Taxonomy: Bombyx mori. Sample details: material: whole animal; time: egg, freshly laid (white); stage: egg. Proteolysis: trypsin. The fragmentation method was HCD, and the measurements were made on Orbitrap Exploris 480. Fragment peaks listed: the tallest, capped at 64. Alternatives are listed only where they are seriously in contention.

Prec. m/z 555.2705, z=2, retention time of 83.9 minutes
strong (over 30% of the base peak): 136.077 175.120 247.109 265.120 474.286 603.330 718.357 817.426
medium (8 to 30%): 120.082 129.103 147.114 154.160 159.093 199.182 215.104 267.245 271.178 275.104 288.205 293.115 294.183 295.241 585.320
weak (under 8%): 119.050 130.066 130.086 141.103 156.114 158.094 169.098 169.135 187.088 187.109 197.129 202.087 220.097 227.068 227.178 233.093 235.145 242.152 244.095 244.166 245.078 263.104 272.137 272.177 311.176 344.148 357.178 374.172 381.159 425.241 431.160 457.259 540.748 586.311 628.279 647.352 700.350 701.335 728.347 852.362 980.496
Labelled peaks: 175.120 y_1 +R, 288.205 y_2 +L, 474.286 y_3 +W, 603.330 y_4 +E, 718.357 y_5 +D, 817.426 y_6 +V, 980.496 y_7 +Y, 293.115 b_2 +EY, 158.094 y_1-NH3, 271.178 y_2-NH3, 457.259 y_3-NH3, 585.320 y_4-H2O, 700.350 y_5-H2O, 701.335 y_5-NH3, 275.104 b_2-H2O, 374.172 b_3-H2O, 265.120 a_2, 187.109 internal VD-CO, 215.104 internal VD, 227.068 internal DE-H2O, 245.078 internal DE, 344.148 internal VDE, 431.160 internal DEW, 136.077 Imm-Y, 159.093 Imm-W
Best match: EYVDEWLR (near certain)
Modifications: none
Molecular formula: C51H72N12O16
Calculated mass: 1108.5189 Da
Precursor error: +6.8 ppm
Share of listed intensity explained: 68%
Bond coverage: 7 of 7
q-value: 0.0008
Observed mass: 1108.526 Da